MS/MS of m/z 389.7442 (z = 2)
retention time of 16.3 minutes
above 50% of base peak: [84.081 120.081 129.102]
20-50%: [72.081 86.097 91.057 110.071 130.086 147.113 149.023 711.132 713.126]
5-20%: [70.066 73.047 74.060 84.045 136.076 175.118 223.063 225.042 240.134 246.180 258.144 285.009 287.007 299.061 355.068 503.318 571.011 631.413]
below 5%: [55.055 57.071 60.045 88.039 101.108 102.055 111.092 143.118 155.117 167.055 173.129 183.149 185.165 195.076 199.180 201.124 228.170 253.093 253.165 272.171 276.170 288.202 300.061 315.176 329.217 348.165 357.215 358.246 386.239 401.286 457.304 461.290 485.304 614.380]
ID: FKGSIVK (confidence 98%)
Mods: none
Monoisotopic mass: 777.4749 Da
Mass error: -1.3 ppm
Source protein: Dolichyl-diphosphooligosaccharide--protein glycosyltransferase subunit 1 (A0A3Q0KK07)
Organism: Schistosoma mansoni
Measured neutral mass: 777.474 Da
Residues the ladder does not order: G3-I5
Assignments: 60.045 = immonium S | 72.081 = immonium V | 84.081 = immonium K-17 | 86.097 = immonium L/I | 101.108 = immonium K | 120.081 = immonium F | 129.102 = y1-18 | 130.086 = y1-17 | 147.113 = y1 | 228.170 = y2-18 | 240.134 = GSI-18 internal | 246.180 = y2 | 258.144 = GSI internal | 276.170 = b2 | 357.215 = GSIV internal | 386.239 = KGSI internal | 485.304 = y5-18 | 503.318 = y5 | 614.380 = y6-17 | 631.413 = y6

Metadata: Sample from Schistosoma mansoni. Experimental condition: material: male head; time: adult, 45 days after mouse infection; sex: male. Protein digestion was performed with trypsin.